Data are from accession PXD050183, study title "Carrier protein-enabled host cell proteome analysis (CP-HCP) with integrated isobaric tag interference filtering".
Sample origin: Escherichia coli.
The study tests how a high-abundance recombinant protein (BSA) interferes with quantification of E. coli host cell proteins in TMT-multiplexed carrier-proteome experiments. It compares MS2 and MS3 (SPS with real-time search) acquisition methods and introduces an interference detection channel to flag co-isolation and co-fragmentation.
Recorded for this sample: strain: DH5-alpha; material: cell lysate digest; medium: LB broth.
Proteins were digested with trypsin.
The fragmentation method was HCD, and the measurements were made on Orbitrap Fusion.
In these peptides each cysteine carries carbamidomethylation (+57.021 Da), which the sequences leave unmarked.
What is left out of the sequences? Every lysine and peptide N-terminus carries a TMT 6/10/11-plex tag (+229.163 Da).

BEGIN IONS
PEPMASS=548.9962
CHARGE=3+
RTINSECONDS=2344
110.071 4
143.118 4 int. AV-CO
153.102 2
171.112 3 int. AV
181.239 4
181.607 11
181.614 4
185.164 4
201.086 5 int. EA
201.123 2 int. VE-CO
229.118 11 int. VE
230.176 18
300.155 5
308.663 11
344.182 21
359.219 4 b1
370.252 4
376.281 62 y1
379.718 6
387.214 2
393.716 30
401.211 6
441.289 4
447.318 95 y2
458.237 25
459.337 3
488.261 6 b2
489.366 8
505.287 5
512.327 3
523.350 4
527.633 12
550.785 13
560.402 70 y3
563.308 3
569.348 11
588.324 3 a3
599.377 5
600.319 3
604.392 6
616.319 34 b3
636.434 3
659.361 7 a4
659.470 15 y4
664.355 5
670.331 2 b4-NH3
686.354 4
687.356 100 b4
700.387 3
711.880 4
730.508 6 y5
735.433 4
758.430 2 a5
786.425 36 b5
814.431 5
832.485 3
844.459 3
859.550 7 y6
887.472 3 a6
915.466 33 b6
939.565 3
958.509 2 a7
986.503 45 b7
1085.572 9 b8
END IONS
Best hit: EEQAVEAVLAK [secure]
Chemical formula: C67[13C]8H127N15[15N]2O23
Calculated mass: 1643.9500 Da
Bonds covered: 10 of 10
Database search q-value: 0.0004
Source protein: Trigger factor (tig, P0A851)
Position in protein: 404-414
Neutral mass: 1643.967 Da
Order taken from the database: none